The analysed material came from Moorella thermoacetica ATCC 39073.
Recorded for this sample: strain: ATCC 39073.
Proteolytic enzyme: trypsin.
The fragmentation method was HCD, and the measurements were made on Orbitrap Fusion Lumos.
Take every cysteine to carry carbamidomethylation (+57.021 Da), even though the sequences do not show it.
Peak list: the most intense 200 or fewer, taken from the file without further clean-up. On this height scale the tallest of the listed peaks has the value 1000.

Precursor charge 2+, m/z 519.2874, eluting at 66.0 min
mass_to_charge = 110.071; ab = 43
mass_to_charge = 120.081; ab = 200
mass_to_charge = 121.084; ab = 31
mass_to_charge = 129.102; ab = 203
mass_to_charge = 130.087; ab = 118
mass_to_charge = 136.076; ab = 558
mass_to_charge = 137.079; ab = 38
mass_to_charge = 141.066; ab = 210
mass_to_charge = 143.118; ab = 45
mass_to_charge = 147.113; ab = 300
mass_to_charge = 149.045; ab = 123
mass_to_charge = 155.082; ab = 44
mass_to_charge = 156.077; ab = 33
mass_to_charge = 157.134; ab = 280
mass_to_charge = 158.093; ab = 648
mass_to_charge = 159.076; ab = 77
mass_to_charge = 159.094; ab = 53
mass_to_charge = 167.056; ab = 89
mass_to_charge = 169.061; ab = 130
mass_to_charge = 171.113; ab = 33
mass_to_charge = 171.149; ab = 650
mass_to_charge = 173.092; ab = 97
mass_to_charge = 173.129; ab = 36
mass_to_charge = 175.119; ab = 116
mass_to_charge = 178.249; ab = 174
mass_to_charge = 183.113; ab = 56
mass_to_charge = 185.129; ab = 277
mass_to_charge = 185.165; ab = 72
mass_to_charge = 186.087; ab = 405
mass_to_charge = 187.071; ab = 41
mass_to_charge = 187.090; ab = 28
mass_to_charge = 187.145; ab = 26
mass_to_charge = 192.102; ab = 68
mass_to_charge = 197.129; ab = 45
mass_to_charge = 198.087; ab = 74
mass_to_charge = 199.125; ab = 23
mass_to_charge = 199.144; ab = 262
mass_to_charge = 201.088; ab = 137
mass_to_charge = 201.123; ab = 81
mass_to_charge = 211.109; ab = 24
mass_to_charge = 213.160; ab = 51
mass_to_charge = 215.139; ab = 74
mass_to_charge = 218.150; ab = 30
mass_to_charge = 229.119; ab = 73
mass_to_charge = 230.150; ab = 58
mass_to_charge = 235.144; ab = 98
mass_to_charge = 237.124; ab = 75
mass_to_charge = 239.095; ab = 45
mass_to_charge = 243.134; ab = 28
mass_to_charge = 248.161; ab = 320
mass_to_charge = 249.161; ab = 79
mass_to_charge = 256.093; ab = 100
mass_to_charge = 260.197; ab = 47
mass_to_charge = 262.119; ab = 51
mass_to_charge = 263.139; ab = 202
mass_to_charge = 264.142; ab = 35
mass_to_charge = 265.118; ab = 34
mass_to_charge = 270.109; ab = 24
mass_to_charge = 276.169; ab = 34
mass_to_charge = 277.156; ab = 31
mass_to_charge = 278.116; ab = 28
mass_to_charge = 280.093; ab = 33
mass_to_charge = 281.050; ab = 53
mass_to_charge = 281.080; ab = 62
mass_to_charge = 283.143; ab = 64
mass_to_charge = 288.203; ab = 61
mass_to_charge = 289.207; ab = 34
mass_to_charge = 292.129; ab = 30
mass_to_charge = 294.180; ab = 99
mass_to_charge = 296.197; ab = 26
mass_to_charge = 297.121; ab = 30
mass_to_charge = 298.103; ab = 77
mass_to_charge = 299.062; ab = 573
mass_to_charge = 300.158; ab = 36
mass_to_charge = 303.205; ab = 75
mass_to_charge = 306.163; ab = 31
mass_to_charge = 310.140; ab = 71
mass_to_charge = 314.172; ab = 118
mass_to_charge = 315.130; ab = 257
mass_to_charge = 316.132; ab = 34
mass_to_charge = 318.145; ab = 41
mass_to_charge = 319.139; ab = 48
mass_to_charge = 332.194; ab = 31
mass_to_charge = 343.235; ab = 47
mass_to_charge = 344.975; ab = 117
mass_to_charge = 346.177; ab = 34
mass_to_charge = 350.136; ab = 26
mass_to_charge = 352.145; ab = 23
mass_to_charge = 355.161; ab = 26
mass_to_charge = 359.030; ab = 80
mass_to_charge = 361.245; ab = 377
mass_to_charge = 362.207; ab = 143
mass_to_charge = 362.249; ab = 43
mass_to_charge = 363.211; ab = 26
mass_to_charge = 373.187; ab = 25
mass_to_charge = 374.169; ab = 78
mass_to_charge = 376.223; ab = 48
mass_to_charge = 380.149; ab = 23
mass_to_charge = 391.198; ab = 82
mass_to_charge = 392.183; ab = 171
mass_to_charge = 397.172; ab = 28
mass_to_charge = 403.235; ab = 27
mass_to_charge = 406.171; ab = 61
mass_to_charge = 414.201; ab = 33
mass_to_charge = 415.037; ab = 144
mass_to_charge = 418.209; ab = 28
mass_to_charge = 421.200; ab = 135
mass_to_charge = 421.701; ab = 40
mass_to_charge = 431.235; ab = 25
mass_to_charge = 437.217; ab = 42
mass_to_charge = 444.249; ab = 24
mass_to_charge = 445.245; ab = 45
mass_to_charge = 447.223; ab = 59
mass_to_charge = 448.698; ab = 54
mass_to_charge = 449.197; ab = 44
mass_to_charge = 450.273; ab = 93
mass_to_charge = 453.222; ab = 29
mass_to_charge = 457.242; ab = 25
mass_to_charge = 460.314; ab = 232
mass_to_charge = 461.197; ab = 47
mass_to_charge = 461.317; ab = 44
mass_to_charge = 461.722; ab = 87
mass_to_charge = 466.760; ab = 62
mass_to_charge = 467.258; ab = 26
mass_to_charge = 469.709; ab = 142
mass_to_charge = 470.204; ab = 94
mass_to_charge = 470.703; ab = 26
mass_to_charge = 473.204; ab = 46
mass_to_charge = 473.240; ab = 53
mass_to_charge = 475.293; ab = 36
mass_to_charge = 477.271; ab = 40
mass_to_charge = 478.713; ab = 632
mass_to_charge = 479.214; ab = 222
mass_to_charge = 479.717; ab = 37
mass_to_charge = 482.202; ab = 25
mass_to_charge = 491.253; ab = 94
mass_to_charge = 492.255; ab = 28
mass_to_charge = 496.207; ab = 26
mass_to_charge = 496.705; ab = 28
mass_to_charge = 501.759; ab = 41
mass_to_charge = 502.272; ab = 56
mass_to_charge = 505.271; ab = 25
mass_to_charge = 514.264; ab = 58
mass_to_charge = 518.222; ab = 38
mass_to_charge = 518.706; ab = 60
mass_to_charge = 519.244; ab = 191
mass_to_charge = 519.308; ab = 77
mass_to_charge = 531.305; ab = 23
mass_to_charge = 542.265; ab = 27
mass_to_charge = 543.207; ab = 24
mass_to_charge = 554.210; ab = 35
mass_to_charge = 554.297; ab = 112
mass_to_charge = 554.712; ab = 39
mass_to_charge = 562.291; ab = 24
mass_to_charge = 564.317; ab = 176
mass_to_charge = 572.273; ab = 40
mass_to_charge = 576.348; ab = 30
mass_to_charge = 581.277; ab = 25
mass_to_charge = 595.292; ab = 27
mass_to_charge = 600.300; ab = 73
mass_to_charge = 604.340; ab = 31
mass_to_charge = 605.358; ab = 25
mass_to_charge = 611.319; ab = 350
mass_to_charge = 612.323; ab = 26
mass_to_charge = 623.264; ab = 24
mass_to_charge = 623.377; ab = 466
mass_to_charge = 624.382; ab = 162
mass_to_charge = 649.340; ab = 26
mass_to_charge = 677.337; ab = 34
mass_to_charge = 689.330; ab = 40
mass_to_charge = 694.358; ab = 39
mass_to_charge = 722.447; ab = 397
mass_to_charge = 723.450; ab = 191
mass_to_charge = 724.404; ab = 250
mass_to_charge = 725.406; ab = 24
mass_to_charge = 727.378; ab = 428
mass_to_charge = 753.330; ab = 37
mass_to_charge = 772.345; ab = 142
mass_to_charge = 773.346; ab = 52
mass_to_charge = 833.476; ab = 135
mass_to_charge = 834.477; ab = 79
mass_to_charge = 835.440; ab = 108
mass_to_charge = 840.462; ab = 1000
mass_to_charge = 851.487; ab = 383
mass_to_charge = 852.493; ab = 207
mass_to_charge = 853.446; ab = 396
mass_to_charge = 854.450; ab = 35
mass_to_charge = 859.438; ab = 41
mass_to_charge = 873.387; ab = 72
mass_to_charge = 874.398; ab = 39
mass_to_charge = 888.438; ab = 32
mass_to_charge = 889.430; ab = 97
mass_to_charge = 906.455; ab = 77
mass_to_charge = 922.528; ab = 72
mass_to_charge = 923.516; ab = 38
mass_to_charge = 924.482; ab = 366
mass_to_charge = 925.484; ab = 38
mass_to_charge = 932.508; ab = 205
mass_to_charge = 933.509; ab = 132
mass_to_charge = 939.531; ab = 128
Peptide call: LAELGPYFK
Confidence: 0.99
Molecular formula: C51H76N10O13
Share of listed intensity explained: 19%
Backbone bonds with an ion: 8 of 8
Neutral mass: 1036.560 Da
Stretches of unproven order: none
Peak labels:
147.113	y1
294.180	y2
457.242	y3
554.297	y4
611.319	y5
306.163	y5++
724.404	y6
853.446	y7
924.482	y8
185.129	b2
314.172	b3
129.102	y1-H2O
130.087	y1-NH3
276.169	y2-H2O
277.156	y2-NH3
835.440	y7-H2O
157.134	a2
300.158	ELG internal
318.145	GPY internal
120.081	immonium F
136.076	immonium Y
121.084	immonium F iso1
137.079	immonium Y iso1
612.323	y5 iso1
725.406	y6 iso1
854.450	y7 iso1
925.484	y8 iso1